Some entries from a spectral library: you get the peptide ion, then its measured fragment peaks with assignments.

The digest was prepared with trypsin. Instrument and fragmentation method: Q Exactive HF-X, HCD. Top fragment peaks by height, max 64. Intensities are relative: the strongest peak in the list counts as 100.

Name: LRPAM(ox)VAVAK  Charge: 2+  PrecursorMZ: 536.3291
110.073 27
120.082 20
129.104 55 y1-H2O
130.088 22 y1-NH3
136.077 69
143.120 9
147.115 38 y1
173.131 13
175.121 25
199.074 10
201.126 12 y2-NH3
217.121 8
218.153 33 y2
253.169 18 b2-NH3
255.148 8
261.159 8
263.073 41
270.196 8 b2
272.176 25
281.054 9
283.147 19
286.108 10
299.066 20
300.946 9
305.181 46
314.175 22
317.222 7 y3
332.095 17
342.700 11 b6++
350.106 21
359.207 66
378.219 20 b7++
405.240 28
415.041 9
420.208 8
421.210 31
462.755 8
472.295 72
473.765 18
490.253 14
495.265 9
502.260 11
504.269 54
504.330 78 precursor-CH4SO++
504.846 34
518.231 11
519.205 11
527.261 13
527.802 15
572.261 8
600.252 16
609.355 100
684.396 9 b6
711.356 10
712.350 13
713.348 16
722.440 23
755.433 17 b7
790.510 11
809.470 27
854.505 20 b8
861.533 7
924.505 10
925.538 15 b9
Assignment confidence: near certain, 98%

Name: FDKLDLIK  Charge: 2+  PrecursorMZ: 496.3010
103.056 3
110.073 3
120.083 100 immonium F
129.104 52 y1-H2O
130.088 21 y1-NH3
136.077 10
143.120 3
147.115 32 y1
157.099 5
157.135 3
175.122 11
185.167 11
186.126 3
187.146 3
191.120 17
199.183 3 internal LI-CO
201.126 5
204.137 11
213.163 5
215.142 3
217.101 5
219.116 19
227.178 3 internal LI
235.111 11 a2
242.188 3 y2-H2O
244.133 4 b4-NH3++
249.127 5
252.137 3
258.113 3
260.200 12 y2
263.105 8 b2
270.148 7
275.175 6
290.154 10
312.185 3
355.236 3
365.252 7 y6++
373.284 6 y3
378.134 3
383.234 12
422.765 8 y7++
425.268 7
464.758 5
468.318 3
470.303 4 y4-H2O
472.243 3 internal DKLD
486.371 5
506.233 5
585.333 4
588.334 15
598.370 8
601.306 4 b5-H2O
604.332 8
614.469 4
619.315 11 b5
687.460 3
701.420 9
717.418 3
729.494 12 y6
732.402 12 b6
772.456 15
843.491 6
844.522 15 y7
845.504 8
Assignment confidence: very likely, 95%